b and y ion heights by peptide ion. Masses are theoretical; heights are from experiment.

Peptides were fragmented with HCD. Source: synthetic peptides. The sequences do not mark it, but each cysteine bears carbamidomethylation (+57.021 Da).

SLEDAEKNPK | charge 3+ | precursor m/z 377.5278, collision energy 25
147.113 4 y_1
201.123 17 b_2
244.166 14 y_2
343.695 19 y_6²⁺
358.208 9 y_3
401.209 21 y_7²⁺
465.730 100 y_8²⁺
486.303 12 y_4
522.272 37 y_9²⁺
615.346 8 y_5
686.383 10 y_6
801.410 8 y_7
930.453 1 y_8

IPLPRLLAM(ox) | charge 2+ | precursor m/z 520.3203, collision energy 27
166.053 9 y_1
211.144 37 b_2
237.090 8 y_2
324.228 9 b_3
358.710 5 y_6²⁺
415.252 6 y_7²⁺
463.778 100 y_8²⁺
619.360 1 y_5
690.466 5 b_6
716.412 89 y_6
803.550 5 b_7
829.496 26 y_7
874.587 7 b_8
926.549 26 y_8

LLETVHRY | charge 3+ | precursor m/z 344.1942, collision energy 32
182.081 7 y_1
238.124 30 y_3²⁺
287.658 9 y_4²⁺
338.182 43 y_2
459.246 5 y_7²⁺
475.241 100 y_3
574.310 56 y_4
675.357 93 y_5
804.400 42 y_6

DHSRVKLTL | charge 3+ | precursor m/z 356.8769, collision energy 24
132.102 62 y_1
233.150 19 y_2
248.617 3 b_4²⁺
253.093 44 b_2
362.198 25 b_6²⁺
408.769 66 y_7²⁺
418.741 47 b_7²⁺
469.264 100 b_8²⁺
477.298 9 y_8²⁺
723.390 9 b_6

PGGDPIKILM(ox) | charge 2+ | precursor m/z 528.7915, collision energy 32
155.081 18 b_2
166.053 47 y_1
212.103 13 b_3
279.137 26 y_2
327.130 100 b_4
365.730 4 y_6²⁺
389.727 12 b_8²⁺
392.221 4 y_3
424.183 4 b_5
446.269 6 b_9²⁺
520.316 17 y_4
537.267 14 b_6
633.400 3 y_5
665.362 18 b_7
730.453 56 y_6
778.446 13 b_8
845.480 3 y_7
891.530 16 b_9
902.502 8 y_8
959.523 24 y_9

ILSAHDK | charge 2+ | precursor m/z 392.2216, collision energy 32
147.113 60 y_1
227.175 18 b_2
262.140 20 y_2
399.199 48 y_3
470.236 22 y_4
557.268 100 y_5
670.352 73 y_6

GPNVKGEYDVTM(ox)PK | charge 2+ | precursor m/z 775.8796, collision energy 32
147.113 8 y_1
155.081 13 b_2
244.166 100 y_2
269.124 61 b_3
368.193 59 b_4
391.201 16 y_3
480.725 4 b_9²⁺
492.249 14 y_4
496.288 9 b_5
553.309 7 b_6
580.783 2 b_11²⁺
591.317 17 y_5
592.287 14 y_10²⁺
641.821 6 y_11²⁺
682.352 9 b_7
706.344 6 y_6
747.369 5 y_13²⁺
845.415 6 b_8
869.407 14 y_7
960.442 18 b_9
998.450 7 y_8
1055.471 74 y_9
1059.510 9 b_10
1160.558 6 b_11
1183.566 37 y_10
1282.635 5 y_11
1307.594 9 b_12
1396.678 2 y_12

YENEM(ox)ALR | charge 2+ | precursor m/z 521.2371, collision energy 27
175.119 15 y_1
288.203 7 y_2
293.113 62 b_2
359.240 12 y_3
375.184 9 y_6²⁺
407.156 7 b_3
439.705 4 y_7²⁺
506.276 16 y_4
536.199 3 b_4
635.318 17 y_5
683.234 1 b_5
749.361 100 y_6
878.404 22 y_7

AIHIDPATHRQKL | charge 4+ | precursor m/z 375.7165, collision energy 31
132.102 12 y_1
161.597 2 b_3²⁺
185.128 4 b_2
260.197 7 y_2
317.523 15 y_8³⁺
322.187 51 b_3
341.211 30 y_5²⁺
391.735 49 y_6²⁺
427.254 36 y_7²⁺
435.271 9 b_4
439.246 44 y_11³⁺
475.780 100 y_8²⁺
476.941 10 y_12³⁺
533.294 14 y_9²⁺
544.357 17 y_4
550.298 42 b_5
589.836 15 y_10²⁺
647.351 6 b_6
658.365 5 y_11²⁺
681.415 21 y_5
782.463 19 y_6
853.500 10 y_7
950.553 6 y_8

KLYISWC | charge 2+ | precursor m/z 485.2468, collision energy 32
179.048 100 y_1
242.186 3 b_2
365.128 14 y_2
405.250 9 b_3
452.160 5 y_3
518.334 11 b_4
605.366 8 b_5
791.445 6 b_6